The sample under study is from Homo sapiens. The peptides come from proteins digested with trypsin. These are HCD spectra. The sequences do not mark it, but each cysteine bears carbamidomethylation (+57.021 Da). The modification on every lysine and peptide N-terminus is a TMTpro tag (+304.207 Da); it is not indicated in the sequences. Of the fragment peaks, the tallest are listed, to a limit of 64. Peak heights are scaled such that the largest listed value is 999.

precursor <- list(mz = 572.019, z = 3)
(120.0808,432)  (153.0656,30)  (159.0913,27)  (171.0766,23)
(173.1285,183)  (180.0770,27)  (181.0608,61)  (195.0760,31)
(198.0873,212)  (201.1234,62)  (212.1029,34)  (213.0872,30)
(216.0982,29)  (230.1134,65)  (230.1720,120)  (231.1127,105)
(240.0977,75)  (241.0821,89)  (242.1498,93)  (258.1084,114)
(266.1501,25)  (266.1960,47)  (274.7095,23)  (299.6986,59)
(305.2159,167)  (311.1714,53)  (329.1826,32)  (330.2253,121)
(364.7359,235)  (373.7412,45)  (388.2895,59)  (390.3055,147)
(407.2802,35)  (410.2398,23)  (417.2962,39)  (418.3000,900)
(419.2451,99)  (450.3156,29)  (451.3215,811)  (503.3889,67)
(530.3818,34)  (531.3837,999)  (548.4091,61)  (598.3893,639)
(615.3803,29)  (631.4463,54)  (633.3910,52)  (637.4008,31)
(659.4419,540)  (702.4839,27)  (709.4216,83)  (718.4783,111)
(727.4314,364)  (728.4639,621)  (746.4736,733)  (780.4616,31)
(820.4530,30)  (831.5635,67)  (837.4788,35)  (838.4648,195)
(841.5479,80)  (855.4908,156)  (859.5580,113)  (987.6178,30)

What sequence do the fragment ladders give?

Neutral mass 1713.035 Da (precursor m/z 572.019, 3+).

The y series goes from the C-terminus, and its starting value is water plus a proton (19.018):
y1 451.3215: +432.3037 = K(+304.21)
y2 598.3893: +147.0678 = F
y3 727.4314: +129.0421 = E
y4 855.4908: +128.0594 = Q
Between the last y ion and the whole peptide (MH+): 858.55 = a gap, not read here

Start at 1.007 (a proton) and follow the b series from the N-terminus:
b1 418.3000: +417.2927 = L/I with the terminal +304.21
b2 531.3837: +113.0837 = L/I
b3 659.4419: +128.0582 = Q
b4 746.4736: +87.0317 = S
b5 859.5580: +113.0844 = L/I
b6 987.6178: +128.0598 = Q
The gap from the last b ion to the whole peptide (MH+, less water) is 708.41, which corresponds to a gap, not read here

Match: LIQSLQEFK, calculated mass 1713.032 Da. Note that the steps do not separate L from I.

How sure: 0.99
Fragment ions: {"imm(F)": 120.0808, "int(SL-CO)": 173.1285, "int(QS-H2O)": 198.0873, "int(SL)": 201.1234, "int(QS)": 216.0982, "int(QE-CO)": 230.1134, "int(QE-H2O)": 240.0977, "int(IQ)": 242.1498, "int(QE)": 258.1084, "y2++": 299.6986, "intact tag": 305.2159, "int(IQS-H2O)": 311.1714, "int(IQS)": 329.1826, "a1": 390.3055, "b1": 418.3000, "y4-H2O++": 419.2451, "y1": 451.3215, "a2": 503.3889, "b2": 531.3837, "y2": 598.3893, "a3": 631.4463, "b3": 659.4419, "y3-H2O": 709.4216, "a4": 718.4783, "y3": 727.4314, "b4-H2O": 728.4639, "b4": 746.4736, "a5": 831.5635, "y4-H2O": 837.4788, "y4-NH3": 838.4648, "b5-H2O": 841.5479, "y4": 855.4908, "b5": 859.5580, "b6": 987.6178}